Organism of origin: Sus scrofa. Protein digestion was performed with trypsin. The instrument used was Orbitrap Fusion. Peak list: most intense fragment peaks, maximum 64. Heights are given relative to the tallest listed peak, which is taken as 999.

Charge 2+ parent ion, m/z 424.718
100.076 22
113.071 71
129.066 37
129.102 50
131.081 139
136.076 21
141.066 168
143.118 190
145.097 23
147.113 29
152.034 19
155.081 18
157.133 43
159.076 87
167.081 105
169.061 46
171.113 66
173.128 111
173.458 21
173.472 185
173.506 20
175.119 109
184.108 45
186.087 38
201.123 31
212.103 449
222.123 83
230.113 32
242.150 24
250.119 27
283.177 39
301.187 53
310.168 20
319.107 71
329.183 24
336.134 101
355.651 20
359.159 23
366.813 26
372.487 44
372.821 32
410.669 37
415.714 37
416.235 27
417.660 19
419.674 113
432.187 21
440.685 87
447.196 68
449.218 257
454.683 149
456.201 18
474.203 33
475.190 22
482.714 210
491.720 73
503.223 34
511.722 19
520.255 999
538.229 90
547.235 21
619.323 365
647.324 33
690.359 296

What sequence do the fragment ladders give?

Precursor m/z = 424.718, charge = 2+, neutral mass = 847.421 Da.

y ladder from the C-terminus, baseline water + proton = 19.018:
y1 175.119: +156.101 = R
y2 336.134: +161.015 = C(+58.01)
y3 449.218: +113.084 = L/I
y4 520.255: +71.037 = A
y5 619.323: +99.068 = V
y6 690.359: +71.036 = A
Final y -> MH+: 158.07 = a gap, perhaps A + S, or G + T

b series, reading in from the N-terminus, initial value a proton (1.007):
b2 159.076: +158.069 = a gap, perhaps A + S, or G + T
b3 230.113: +71.037 = A
b4 329.183: +99.070 = V

Reading, N- to C-terminus: [158.069]AVALC(cm)R (unresolved stretches are given as masses). Leu and Ile weigh the same, so both are written L.

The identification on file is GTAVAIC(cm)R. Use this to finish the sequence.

Gap 158.069 -> GT (158.069)
The whole peptide comes to 847.422 Da, against 847.421 measured.

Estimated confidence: 99%
Explained peaks: y4 (520.255), b3-H2O (212.103), y5 (619.323), y6 (690.359), y3 (449.218), internal-AV-CO (143.118), b2-H2O (141.066), a2 (131.081), y1 (175.119), y2 (336.134), b2 (159.076), y2-NH3 (319.107), internal-AV (171.113), a4 (301.187), precursor-H2O++ (415.714), y4-NH3 (503.223), b3 (230.113), internal-AVA (242.150), b4 (329.183), y3-NH3 (432.187), y5++ (310.168)